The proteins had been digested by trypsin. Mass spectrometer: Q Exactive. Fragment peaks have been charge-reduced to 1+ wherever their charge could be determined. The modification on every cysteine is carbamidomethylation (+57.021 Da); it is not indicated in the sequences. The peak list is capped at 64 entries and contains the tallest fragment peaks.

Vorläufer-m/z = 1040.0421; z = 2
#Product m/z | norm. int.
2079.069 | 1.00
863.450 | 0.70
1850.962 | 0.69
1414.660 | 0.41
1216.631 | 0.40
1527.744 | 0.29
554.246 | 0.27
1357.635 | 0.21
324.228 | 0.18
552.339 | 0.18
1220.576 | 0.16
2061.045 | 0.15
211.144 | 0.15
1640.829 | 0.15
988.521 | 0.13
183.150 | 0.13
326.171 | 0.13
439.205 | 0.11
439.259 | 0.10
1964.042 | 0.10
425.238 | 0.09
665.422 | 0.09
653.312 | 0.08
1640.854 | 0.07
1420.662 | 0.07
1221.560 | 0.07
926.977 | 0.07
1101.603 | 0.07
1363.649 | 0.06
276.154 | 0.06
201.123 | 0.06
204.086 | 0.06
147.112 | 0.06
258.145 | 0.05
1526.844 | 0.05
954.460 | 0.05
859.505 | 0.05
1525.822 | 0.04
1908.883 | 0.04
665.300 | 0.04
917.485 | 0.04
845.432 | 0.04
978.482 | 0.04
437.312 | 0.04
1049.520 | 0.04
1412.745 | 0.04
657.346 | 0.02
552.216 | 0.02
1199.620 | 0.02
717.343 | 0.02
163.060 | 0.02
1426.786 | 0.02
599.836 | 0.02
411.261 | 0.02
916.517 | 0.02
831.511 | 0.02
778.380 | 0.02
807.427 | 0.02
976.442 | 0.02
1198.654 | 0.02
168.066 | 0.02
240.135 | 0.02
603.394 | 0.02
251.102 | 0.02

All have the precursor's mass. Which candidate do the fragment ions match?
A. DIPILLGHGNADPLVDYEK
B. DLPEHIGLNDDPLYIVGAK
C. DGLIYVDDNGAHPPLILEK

A, DIPILLGHGNADPLVDYEK. Matched b and y ions per candidate: 25 for A, 4 for B and 3 for C.

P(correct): 99%
Peak assignments:
147.112 y1
276.154 y2
554.246 y4
653.312 y5
863.450 y7
978.482 y8
1049.520 y9
1220.576 y11
1357.635 y12
1414.660 y13
1527.744 y14
1640.829 y15
1850.962 y17
1964.042 y18
326.171 b3
439.259 b4
552.339 b5
665.422 b6
859.505 b8
916.517 b9
1101.603 b11
1216.631 b12
657.346 b13^2+
1525.822 b15
1640.854 b16
258.145 y2-H2O
845.432 y7-H2O
201.123 a2
411.261 a4
831.511 a8
2079.069 precursor
183.150 IP-CO internal
211.144 IP internal
324.228 IPI internal
425.238 DPLV internal
437.312 IPIL internal
717.343 PLVDYE internal